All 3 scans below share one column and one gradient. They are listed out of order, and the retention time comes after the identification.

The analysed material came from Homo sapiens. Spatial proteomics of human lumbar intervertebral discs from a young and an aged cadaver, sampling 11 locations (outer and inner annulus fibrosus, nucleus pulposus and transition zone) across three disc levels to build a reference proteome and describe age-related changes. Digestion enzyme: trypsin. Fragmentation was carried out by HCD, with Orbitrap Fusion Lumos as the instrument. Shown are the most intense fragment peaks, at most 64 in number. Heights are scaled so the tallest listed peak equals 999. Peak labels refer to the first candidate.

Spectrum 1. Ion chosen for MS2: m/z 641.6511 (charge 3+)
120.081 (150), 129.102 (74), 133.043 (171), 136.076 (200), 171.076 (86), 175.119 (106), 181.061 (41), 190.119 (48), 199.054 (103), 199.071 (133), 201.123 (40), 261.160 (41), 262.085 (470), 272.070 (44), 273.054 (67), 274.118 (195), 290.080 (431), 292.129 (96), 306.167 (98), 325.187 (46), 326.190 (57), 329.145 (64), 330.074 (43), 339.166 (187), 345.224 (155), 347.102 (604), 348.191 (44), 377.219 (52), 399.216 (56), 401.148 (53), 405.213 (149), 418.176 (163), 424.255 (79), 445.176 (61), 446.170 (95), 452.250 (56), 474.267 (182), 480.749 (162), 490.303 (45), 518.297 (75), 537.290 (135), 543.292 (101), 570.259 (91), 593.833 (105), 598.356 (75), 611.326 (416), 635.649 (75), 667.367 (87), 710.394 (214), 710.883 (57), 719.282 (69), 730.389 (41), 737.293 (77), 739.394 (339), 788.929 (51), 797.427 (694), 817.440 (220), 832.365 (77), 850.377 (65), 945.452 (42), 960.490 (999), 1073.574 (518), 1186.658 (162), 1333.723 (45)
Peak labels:
120.081: Imm-F
133.043: a1
136.076: Imm-Y
175.119: y1
261.160: int(FL)
262.085: a2
272.070: b2-H2O
274.118: int(GSF-H2O)
290.080: b2
292.129: int(GSF)
306.167: y5++
345.224: y3
347.102: b3
348.191: int(SFL)
399.216: y7++
405.213: int(GSFL)
418.176: a4
446.170: b4
474.267: y4
480.749: y8++
537.290: y9++
593.833: y10++
611.326: y5
635.649: precursor-H2O+++
667.367: y11++
710.394: y6
710.883: y12++
719.282: b7-H2O
730.389: y13-H2O++
737.293: b7
739.394: y13++
788.929: y14++
797.427: y7
817.440: y15++
832.365: b8-H2O
850.377: b8
945.452: b9-H2O
960.490: y8
1073.574: y9
1186.658: y10
1333.723: y11
Putative peptide: C[Carbamidomethyl]EGVGSFLLYSVHEGIR
Probability correct: 0.99
RT (min): 112.6

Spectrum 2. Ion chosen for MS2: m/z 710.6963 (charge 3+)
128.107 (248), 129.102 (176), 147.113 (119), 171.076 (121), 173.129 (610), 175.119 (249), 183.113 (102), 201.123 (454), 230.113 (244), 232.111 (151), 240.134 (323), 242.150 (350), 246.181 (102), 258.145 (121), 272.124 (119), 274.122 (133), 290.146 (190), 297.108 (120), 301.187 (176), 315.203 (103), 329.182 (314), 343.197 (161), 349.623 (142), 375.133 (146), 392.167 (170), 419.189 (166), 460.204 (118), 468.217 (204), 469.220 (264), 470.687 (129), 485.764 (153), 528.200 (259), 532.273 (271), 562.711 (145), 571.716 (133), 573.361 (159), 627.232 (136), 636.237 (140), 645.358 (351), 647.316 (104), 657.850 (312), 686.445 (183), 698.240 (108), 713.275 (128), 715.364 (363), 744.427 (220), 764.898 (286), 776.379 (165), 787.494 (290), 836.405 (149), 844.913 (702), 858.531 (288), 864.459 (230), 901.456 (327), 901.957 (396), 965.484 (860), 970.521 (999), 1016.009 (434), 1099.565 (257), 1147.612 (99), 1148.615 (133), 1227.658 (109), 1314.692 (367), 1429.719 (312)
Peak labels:
173.129: a2
175.119: y1
183.113: b2-H2O
201.123: b2
230.113: int(TGA)
240.134: b3-H2O
242.150: int(GAI)
258.145: b3
274.122: int(IC[Carbamidomethyl])
290.146: y2
301.187: a4
329.182: b4
343.197: int(TGAI)
375.133: int(C[Carbamidomethyl]VN[Deamidated])
419.189: y3
460.204: int(N[Deamidated]SKE)
485.764: y8++
532.273: y4
645.358: y5
657.850: y11++
715.364: y12++
744.427: y6
764.898: y13++
836.405: y14-NH3++
844.913: y14++
901.456: y15++
901.957: y15++ isotope
965.484: y17++
970.521: y8
1016.009: y18++
1099.565: y9
1227.658: y10
1314.692: y11
1429.719: y12
Putative peptide: VTGAIC[Carbamidomethyl]VN[Deamidated]SKEPEVLLEN[Deamidated]R
Probability correct: 0.99
RT (min): 89.2

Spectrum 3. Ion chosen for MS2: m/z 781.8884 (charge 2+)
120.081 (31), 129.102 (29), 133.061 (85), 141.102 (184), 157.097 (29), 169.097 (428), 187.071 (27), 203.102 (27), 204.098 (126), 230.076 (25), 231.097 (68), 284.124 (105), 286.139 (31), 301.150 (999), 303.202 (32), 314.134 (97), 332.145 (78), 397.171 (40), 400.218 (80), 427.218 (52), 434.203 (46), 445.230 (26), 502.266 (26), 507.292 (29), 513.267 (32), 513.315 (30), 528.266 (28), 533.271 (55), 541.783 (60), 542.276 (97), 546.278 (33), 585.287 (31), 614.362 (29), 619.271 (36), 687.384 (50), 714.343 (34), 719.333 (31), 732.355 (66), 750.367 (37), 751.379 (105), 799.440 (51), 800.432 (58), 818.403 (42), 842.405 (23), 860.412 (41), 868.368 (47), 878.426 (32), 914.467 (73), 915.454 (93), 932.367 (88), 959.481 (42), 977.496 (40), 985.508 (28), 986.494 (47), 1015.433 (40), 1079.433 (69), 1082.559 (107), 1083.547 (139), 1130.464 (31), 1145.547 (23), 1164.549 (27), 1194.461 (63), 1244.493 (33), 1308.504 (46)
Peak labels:
120.081: Imm-F
133.061: y1
141.102: int(PA-CO)
169.097: int(PA)
187.071: y2-NH3
203.102: a2
204.098: y2
231.097: b2
284.124: y3-NH3
286.139: int(VDA)
301.150: y3
314.134: b3-H2O
332.145: b3
400.218: y4
427.218: b4-H2O
434.203: int(TGFQ)
445.230: b4
528.266: b5-H2O
546.278: b5
585.287: b6-H2O
732.355: b7-H2O
750.367: b7
860.412: b8-H2O
878.426: b8
959.481: b9-H2O
977.496: b9
1145.547: b11-H2O
Putative peptide: TETITGFQVDAVPAN
Probability correct: 0.99
RT (min): 109.3